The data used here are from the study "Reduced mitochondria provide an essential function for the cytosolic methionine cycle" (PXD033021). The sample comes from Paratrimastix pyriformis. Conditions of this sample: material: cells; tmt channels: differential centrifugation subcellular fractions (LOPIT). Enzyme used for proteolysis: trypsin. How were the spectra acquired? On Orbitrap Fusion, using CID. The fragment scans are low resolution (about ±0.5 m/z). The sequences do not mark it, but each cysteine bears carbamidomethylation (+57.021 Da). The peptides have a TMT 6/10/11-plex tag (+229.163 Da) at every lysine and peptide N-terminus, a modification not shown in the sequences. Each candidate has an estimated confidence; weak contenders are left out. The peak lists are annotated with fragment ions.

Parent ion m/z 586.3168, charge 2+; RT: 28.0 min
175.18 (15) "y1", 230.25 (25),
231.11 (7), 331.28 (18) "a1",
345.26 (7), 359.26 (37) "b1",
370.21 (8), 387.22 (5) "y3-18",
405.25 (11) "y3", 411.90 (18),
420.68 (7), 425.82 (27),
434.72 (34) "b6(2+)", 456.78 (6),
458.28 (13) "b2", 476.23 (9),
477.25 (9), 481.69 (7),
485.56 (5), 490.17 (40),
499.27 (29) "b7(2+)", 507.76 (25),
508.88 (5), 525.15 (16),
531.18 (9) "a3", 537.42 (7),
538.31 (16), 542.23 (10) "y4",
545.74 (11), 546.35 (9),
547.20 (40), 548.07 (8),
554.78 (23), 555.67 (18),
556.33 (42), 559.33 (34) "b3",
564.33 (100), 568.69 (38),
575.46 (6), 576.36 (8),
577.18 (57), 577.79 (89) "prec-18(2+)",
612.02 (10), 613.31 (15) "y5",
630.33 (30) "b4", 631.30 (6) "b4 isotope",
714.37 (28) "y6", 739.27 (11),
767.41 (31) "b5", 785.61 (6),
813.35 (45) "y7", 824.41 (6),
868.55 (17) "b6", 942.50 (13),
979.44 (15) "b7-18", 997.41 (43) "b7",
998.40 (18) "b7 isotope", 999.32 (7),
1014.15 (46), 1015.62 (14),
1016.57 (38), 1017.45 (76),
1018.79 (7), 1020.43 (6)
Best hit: EVTAHTER, very high
Modified residues: only the fixed ones | Formula: C46[13C]4H83N14[15N]O17 | Calculated monoisotopic mass: 1170.6196 Da | Explained intensity: 40% | Bond coverage: 7 of 7 | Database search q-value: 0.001 | Observed mass: 1170.619 Da | Order taken from the database: none